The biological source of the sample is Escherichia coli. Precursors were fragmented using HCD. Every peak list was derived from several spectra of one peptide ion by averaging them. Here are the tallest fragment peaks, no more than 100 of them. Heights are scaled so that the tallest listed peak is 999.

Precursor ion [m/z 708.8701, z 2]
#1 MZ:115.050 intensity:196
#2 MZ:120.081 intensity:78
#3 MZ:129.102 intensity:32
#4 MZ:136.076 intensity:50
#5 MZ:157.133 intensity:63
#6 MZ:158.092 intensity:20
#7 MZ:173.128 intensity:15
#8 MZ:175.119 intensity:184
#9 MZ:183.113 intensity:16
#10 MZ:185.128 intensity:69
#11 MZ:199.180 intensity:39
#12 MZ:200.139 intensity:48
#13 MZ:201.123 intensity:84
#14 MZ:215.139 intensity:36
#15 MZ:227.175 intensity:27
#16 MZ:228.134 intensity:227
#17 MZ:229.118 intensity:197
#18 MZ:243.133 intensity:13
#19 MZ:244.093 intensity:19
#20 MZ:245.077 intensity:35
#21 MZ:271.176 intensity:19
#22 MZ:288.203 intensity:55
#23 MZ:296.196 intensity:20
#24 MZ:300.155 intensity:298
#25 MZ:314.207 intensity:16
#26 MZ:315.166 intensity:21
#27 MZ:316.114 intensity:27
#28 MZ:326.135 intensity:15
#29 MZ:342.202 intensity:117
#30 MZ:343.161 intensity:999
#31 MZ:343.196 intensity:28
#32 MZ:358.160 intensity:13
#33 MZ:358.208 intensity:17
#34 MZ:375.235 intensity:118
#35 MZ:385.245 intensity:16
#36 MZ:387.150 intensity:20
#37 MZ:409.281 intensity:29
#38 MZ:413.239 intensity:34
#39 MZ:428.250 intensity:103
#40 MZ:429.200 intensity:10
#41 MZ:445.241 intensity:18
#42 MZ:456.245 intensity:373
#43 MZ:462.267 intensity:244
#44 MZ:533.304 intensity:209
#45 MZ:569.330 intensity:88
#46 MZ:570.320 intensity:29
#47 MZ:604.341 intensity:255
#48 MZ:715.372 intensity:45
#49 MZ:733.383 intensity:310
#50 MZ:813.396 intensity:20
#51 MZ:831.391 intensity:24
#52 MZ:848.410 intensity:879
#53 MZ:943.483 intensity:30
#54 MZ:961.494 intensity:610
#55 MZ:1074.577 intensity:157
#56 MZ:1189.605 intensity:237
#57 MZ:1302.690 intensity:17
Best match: [Carbamyl]-AIDLIDEAASSIR, probability 0.99
Modifications: carbamylation on the N-terminus | Calculated monoisotopic mass: 1415.7256 Da | Bond coverage: 12 of 12 | Protein match: Chaperone protein ClpB (clpB, P63284) | Organism: Escherichia coli | Residues the ladder does not order: none
Annotated peaks:
b1+: 115.050
y1-NH3+: 158.092
int(SI-CO): 173.128
y1+: 175.119
int(SI-H2O): 183.113
int(LI-CO): 199.180
a2+: 200.139
int(SI): 201.123
int(LI): 227.175
b2+: 228.134
int(ID): 229.118
int(DE): 245.077
y2-NH3+: 271.176
y2+: 288.203
a3+: 315.166
int(DEA): 316.114
int(IDL): 342.202
b3+: 343.161
int(IDE): 358.160
y3-NH3+: 358.208
y3+: 375.235
int(DEAA): 387.150
a4+: 428.250
int(IDEA): 429.200
y4-NH3+: 445.241
b4+: 456.245
y4+: 462.267
y5+: 533.304
b5+: 569.330
y6+: 604.341
y7-H2O+: 715.372
y7+: 733.383
b7+: 813.396
y8-NH3+: 831.391
y8+: 848.410
y9-H2O+: 943.483
y9+: 961.494
y10+: 1074.577
y11+: 1189.605
y12+: 1302.690